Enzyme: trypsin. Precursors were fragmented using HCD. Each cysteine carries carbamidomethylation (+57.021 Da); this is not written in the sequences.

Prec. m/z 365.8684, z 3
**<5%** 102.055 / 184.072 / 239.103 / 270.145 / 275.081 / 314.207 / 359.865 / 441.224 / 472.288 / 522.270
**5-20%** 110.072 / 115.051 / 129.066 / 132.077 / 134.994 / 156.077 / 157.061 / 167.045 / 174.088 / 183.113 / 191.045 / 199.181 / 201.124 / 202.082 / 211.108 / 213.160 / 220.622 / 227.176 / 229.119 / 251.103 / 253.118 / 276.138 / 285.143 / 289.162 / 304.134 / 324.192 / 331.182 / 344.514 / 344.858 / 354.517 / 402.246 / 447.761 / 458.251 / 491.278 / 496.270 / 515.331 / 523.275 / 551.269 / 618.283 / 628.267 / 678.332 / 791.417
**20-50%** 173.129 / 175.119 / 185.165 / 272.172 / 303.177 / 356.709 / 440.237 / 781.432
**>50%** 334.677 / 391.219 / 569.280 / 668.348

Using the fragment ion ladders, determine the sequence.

The neutral mass is 1094.583 Da for the 3+ precursor at m/z 365.8684.

y ladder from the C-terminus, baseline water + proton = 19.018:
y1 175.119: +156.101 = R
y2 303.177: +128.058 = Q
y3 440.237: +137.060 = H
y4 569.280: +129.043 = E
y5 668.348: +99.068 = V
y6 781.432: +113.084 = L/I
Mass difference, last y ion to MH+: 314.16 = possibly K + W (order not shown)

That gives (314.16 Da)LVEHQR; these steps do not settle the rest. L = Leu or Ile.

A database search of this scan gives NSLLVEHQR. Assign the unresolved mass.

314.16 = NSL (calculated 314.159)
Its calculated mass is 1094.583 Da, and the precursor gives 1094.583.

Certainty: high, 99%
Identified fragments:
y(1) 175.119
y(2) 303.177
y(3) 440.237
y(3) 2+ 220.622
y(4) 569.280
y(4) 2+ 285.143
y(5) 668.348
y(5) 2+ 334.677
y(6) 781.432
y(6) 2+ 391.219
y(7) 2+ 447.761
y(8) 2+ 491.278
b(2) 202.082
y(4)-H2O 551.269
y(4)-H2O 2+ 276.138
b(2)-H2O 184.072
a(2) 174.088
p-H2O 3+ 359.865
internal-SL-CO 173.129
internal-SL-H2O 183.113
internal-LV-CO 185.165
internal-LL-CO 199.181
internal-SL 201.124
internal-VE-H2O 211.108
internal-LV 213.160
internal-LL 227.176
internal-VE 229.119
internal-SLL 314.207
immonium E 102.055
immonium H 110.072